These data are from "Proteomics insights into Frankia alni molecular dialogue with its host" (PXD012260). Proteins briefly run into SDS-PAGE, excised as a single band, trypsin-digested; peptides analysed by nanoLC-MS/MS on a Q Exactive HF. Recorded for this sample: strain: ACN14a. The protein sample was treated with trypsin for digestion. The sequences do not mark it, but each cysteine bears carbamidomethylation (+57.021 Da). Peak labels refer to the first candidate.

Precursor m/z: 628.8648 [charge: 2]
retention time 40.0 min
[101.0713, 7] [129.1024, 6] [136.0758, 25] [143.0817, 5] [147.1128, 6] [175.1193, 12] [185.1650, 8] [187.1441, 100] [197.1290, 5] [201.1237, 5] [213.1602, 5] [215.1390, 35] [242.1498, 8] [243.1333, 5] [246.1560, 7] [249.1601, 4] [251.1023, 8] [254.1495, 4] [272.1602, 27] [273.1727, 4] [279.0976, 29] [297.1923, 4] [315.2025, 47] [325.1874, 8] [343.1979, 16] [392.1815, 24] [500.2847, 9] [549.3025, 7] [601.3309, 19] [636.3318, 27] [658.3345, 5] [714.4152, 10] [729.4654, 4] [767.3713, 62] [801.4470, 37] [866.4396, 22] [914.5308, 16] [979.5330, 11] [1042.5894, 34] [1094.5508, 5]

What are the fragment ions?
{"187.1441": "a2+", "315.2025": "y3+", "801.4470": "y8+", "215.1390": "b2+", "1042.5894": "y11+", "272.1602": "b3+", "601.3309": "y6+", "914.5308": "y9+", "343.1979": "b4+", "714.4152": "y7+", "500.2847": "y5+", "325.1874": "b4-H2O+", "242.1498": "internal LGA", "101.0713": "imm Q", "129.1024": "y1-H2O+", "147.1128": "y1+", "201.1237": "y2-NH3+", "197.1290": "b2-H2O+", "254.1495": "b3-H2O+", "297.1923": "y3-H2O+"}

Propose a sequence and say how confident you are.
TLGALSITGQPAK
Confidence: 99%
Probably mixed in: YDLVMSATTTR, charge 2, m/z 629.31; its peaks: y1+ 175.1193, b2+ 279.0976, b3+ 392.1815, y5+ 549.3025, y6+ 636.3318, y7+ 767.3713, y8+ 866.4396, y10+ 1094.5508